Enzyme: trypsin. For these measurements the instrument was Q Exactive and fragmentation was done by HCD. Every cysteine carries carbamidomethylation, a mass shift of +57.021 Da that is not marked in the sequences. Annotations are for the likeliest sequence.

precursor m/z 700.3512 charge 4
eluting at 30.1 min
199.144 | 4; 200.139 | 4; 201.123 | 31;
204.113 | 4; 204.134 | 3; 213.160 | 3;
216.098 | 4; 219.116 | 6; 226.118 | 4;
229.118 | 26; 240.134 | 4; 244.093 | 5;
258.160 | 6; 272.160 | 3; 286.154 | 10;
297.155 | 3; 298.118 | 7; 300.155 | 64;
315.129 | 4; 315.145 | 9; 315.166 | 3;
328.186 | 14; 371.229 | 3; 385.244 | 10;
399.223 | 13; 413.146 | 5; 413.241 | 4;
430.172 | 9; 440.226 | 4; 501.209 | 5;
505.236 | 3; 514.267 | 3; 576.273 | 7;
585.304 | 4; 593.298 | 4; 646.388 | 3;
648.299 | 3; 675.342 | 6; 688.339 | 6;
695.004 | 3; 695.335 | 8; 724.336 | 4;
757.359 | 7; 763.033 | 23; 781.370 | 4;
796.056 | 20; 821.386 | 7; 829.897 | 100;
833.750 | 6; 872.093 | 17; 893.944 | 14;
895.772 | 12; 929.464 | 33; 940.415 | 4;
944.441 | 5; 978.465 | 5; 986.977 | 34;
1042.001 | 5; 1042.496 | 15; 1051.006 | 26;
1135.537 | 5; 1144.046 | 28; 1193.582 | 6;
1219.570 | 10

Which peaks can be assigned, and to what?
{"y_4": 505.236, "y_5 +A": 576.273, "y_6 +V": 675.342, "y_11": 1219.570, "y_12^2 +R": 688.339, "y_14^2 +GE": 781.370, "y_15^2 +P": 829.897, "y_16^2 +K": 893.944, "y_17^2 +A": 929.464, "y_18^2 +D": 986.977, "y_19^2 +Q": 1051.006, "y_20^2 +W": 1144.046, "y_20^3": 763.033, "y_21^2 +V": 1193.582, "y_21^3": 796.056, "y_22^3 +I": 833.750, "y_23^3 +D": 872.093, "y_24^3 +A": 895.772, "b_3 +IAD": 300.155, "b_4 +I": 413.241, "y_2-H2O": 286.154, "y_15-NH3^2": 821.386, "y_18-NH3^2": 978.465, "y_19-H2O^2": 1042.001, "y_19-NH3^2": 1042.496, "y_20-NH3^2": 1135.537, "a_3": 272.160, "a_4": 385.244, "internal-AK": 200.139, "internal-DI-CO": 201.123, "internal-IV": 213.160, "internal-QD-CO": 216.098, "internal-DI": 229.118, "internal-QD": 244.093, "internal-QDA": 315.129, "internal-WQ": 315.145, "internal-DAK": 315.166, "internal-DIV": 328.186, "internal-ADIV": 399.223, "internal-WQD": 430.172, "internal-PGER": 440.226, "internal-WQDA": 501.209, "internal-DIVW": 514.267}

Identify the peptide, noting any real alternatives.
IADIVWQDAKPGERPGFNEVANSER
Match confidence: 99%
Other candidates: none close